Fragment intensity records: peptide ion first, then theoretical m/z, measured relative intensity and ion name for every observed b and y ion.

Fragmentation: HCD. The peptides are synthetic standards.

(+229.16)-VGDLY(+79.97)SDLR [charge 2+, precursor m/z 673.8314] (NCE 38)
175.119|19.0 = y1;288.203|100.0 = y2;329.239|11.0 = b1;386.260|3.0 = b2;501.287|22.0 = b3;
614.371|9.0 = b4;846.376|8.0 = y6;857.401|3.0 = b5;944.433|2.0 = b6;1018.424|6.0 = y8;
1059.460|26.0 = b7;1172.544|3.0 = b8

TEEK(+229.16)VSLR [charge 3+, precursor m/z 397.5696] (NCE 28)
175.119|10.0 = y1;231.098|18.0 = b2;288.203|4.0 = y2;359.203|5.0 = b4²⁺;375.235|17.0 = y3;
416.284|26.0 = y5²⁺;474.303|13.0 = y4;480.806|100.0 = y6²⁺;545.327|28.0 = y7²⁺

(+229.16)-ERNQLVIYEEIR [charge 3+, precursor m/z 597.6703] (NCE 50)
175.119|100.0 = y1;258.161|25.0 = b2²⁺;288.203|62.0 = y2;315.182|22.0 = b3²⁺;359.213|15.0 = b1;
379.211|34.0 = b4²⁺;417.246|8.0 = y3;435.753|36.0 = b5²⁺;485.288|30.0 = b6²⁺;515.314|5.0 = b2;
541.830|9.0 = b7²⁺;546.288|6.0 = y4;629.357|27.0 = b3;709.352|15.0 = y5;757.415|9.0 = b4;
822.436|11.0 = y6;870.500|12.0 = b5;921.504|9.0 = y7;969.568|10.0 = b6;1082.652|4.0 = b7

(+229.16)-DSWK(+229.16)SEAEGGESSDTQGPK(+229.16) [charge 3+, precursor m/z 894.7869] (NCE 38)
237.168|6.0 = y2²⁺;345.197|41.0 = b1;376.276|34.0 = y1;432.229|10.0 = b2;473.328|68.0 = y2;
488.287|16.0 = b4²⁺;530.350|100.0 = y3;531.803|10.0 = b5²⁺;596.324|61.0 = b6²⁺;631.843|31.0 = b7²⁺;
658.409|24.0 = y4;696.364|59.0 = b8²⁺;724.875|19.0 = b9²⁺;753.385|14.0 = b10²⁺;759.456|64.0 = y5;
817.907|33.0 = b11²⁺;861.423|16.0 = b12²⁺;874.483|21.0 = y6;904.939|10.0 = b13²⁺;961.515|12.0 = y7;
962.452|79.0 = b14²⁺;975.566|10.0 = b4;1012.976|10.0 = b15²⁺;1048.547|17.0 = y8;1169.582|12.0 = y18²⁺;
1191.641|13.0 = b6;1291.633|11.0 = y11

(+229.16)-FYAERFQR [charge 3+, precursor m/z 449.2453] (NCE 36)
175.119|57.0 = y1;303.178|19.0 = y2;303.677|25.0 = y4²⁺;368.198|2.0 = y5²⁺;377.239|100.0 = b1;
403.717|5.0 = y6²⁺;448.745|36.0 = b5²⁺;450.246|67.0 = y3;485.249|24.0 = y7²⁺;522.279|9.0 = b6²⁺;
540.302|95.0 = b2;606.347|3.0 = y4;611.339|62.0 = b3;740.382|24.0 = b4;806.427|3.0 = y6;
969.490|4.0 = y7

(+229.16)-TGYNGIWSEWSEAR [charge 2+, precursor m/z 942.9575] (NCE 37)
175.119|88.0 = y1;246.156|100.0 = y2;331.218|45.0 = b1;375.199|9.0 = y3;388.239|37.0 = b2;
462.231|19.0 = y4;551.303|30.0 = b3;648.310|66.0 = y5;722.367|82.0 = b5;777.353|11.0 = y6;
835.451|95.0 = b6;864.385|30.0 = y7;1021.530|38.0 = b7;1050.464|81.0 = y8;1108.562|17.0 = b8;
1163.548|10.0 = y9;1220.569|46.0 = y10;1237.605|45.0 = b9;1334.612|24.0 = y11;1423.684|9.0 = b10;
1497.676|10.0 = y12;1510.716|7.0 = b11;1554.697|28.0 = y13;1639.759|8.0 = b12;1710.796|11.0 = b13

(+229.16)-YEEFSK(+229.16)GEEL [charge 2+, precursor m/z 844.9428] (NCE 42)
132.102|2.0 = y1;393.234|76.0 = b1;522.276|86.0 = b2;621.842|8.0 = b6²⁺;650.353|12.0 = b7²⁺;
651.319|100.0 = b3;714.874|12.0 = b8²⁺;779.396|8.0 = b9²⁺;798.387|44.0 = b4;804.466|19.0 = y5;
885.419|24.0 = b5;891.498|22.0 = y6;1038.567|13.0 = y7;1167.609|8.0 = y8;1296.652|7.0 = y9